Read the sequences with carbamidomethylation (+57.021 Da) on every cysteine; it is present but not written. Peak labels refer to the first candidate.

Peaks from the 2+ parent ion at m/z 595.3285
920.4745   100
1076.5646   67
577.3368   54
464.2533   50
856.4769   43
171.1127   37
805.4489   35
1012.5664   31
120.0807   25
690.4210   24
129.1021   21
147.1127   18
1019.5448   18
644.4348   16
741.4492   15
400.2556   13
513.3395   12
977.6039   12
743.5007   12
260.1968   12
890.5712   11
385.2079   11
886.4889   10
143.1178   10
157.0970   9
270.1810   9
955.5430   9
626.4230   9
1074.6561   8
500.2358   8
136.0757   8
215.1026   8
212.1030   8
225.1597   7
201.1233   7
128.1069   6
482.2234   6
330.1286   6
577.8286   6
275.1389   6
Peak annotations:
920.4745: y8
1076.5646: y10
577.3368: y5
464.2533: y4
856.4769: y8-CH4SO
171.1127: b2
805.4489: y7
1012.5664: y10-CH4SO
690.4210: y6
129.1021: y1-H2O
147.1127: y1
1019.5448: y9
741.4492: y7-CH4SO
400.2556: y4-CH4SO
513.3395: y5-CH4SO
260.1968: y2
385.2079: b4
143.1178: a2
157.0970: int GV
270.1810: b3
955.5430: y9-CH4SO
626.4230: y6-CH4SO
500.2358: b5
215.1026: int VD
482.2234: b5-H2O
330.1286: int VDD
Candidates:
1. LGVDDLLGM[+15.9949]LK | almost certain
Molecular formula: C52H92N12O17S | Precursor mass error: +0.0 ppm | Share of listed intensity explained: 82% | Bonds covered: 9 of 10 | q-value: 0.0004 | Protein match: Sister chromatid cohesion protein PDS5 homolog B isoform X1 (LOC104231552, A0A1U7WZM7) | Protein positions: 821-831

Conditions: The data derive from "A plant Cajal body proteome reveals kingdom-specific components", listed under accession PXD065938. Origin (species): Nicotiana benthamiana. The protease here was trypsin. Multiply charged fragments may be listed at their singly charged m/z, since the data were charge-deconvoluted.